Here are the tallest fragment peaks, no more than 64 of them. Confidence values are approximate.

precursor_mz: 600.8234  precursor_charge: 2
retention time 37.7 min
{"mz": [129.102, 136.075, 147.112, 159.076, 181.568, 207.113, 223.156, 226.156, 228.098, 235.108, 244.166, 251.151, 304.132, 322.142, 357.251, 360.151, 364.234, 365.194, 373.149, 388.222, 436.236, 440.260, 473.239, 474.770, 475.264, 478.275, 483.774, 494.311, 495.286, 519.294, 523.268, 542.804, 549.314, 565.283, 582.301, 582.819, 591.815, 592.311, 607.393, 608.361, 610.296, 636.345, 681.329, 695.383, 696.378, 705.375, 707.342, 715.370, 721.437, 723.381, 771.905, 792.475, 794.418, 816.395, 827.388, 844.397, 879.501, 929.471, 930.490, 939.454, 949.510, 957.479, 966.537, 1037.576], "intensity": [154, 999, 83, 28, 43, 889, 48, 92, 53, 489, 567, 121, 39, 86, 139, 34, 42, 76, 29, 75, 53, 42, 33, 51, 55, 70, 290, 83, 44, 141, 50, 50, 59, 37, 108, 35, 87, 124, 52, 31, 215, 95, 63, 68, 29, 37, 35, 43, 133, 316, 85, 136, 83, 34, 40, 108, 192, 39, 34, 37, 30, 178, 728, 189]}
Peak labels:
147.11  y1 +K
244.17  y2 +P
357.25  y3 +L
494.31  y4 +H
607.39  y5 +L
721.44  y6 +N
792.48  y7 +A
879.50  y8 +S
440.26  y8^2+
966.54  y9 +S
483.77  y9^2+
1037.58  y10 +A
519.29  y10^2+
235.11  b2 +YA
322.14  b3 +S
707.34  b7
844.40  b8 +H
957.48  b9 +L
129.10  y1-H2O
226.16  y2-H2O
949.51  y9-NH3
474.77  y9-H2O^2+
475.26  y9-NH3^2+
304.13  b3-H2O
207.11  a2
591.82  parent-H2O^2+
592.31  parent-NH3^2+
159.08  internal-AS
223.16  internal-LH-CO
251.15  internal-LH
360.15  internal-SSAN
364.23  internal-LHL
365.19  internal-NLH
478.28  internal-NLHL
136.08  immonium Y
ID: YASSANLHLPK
P(correct): 99%
Alternatives: n/a
Mods: none; Calculated monoisotopic mass: 1199.6299 Da; Share of listed intensity explained: 78%; Backbone bonds with an ion: 10 of 10; Neutral mass: 1199.632 Da; Residues the ladder does not order: none

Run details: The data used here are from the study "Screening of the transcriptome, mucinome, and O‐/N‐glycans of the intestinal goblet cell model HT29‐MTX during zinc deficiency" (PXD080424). The analysed material came from Homo sapiens. The digest was prepared with trypsin. The peptide ions were fragmented by HCD; the mass spectrometer was Orbitrap Eclipse.